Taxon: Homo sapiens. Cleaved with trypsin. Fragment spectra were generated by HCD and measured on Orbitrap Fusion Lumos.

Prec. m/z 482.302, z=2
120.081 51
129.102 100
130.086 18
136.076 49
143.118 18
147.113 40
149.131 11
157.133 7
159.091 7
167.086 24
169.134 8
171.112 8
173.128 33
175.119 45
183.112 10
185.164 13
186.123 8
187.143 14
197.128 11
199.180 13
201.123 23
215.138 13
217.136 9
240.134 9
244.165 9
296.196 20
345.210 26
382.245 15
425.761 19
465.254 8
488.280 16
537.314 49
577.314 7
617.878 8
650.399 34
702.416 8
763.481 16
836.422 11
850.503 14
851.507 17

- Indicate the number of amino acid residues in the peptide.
  A total of 8 residues.

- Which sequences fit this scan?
  1. LSLISKFR (98%)

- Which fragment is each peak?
  120.081 imm(F), 173.128 a2, 175.119 y1, 183.112 b2-18, 201.123 b2, 296.196 b3-18, 382.245 y6^2, 425.761 y7^2, 537.314 y4, 650.399 y5, 763.481 y6

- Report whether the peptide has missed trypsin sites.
  The number of missed sites is 1: after K6.

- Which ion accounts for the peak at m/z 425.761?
  The ion y7^2 gives the peak at m/z 425.761; it corresponds to the last 7 residues (SLISKFR), charge 2+.

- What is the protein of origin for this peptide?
  Trifunctional enzyme subunit beta, mitochondrial (HADHB, P55084), residues 196 to 203 (other genes whose proteins hold it: 1).

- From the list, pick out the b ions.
  b2.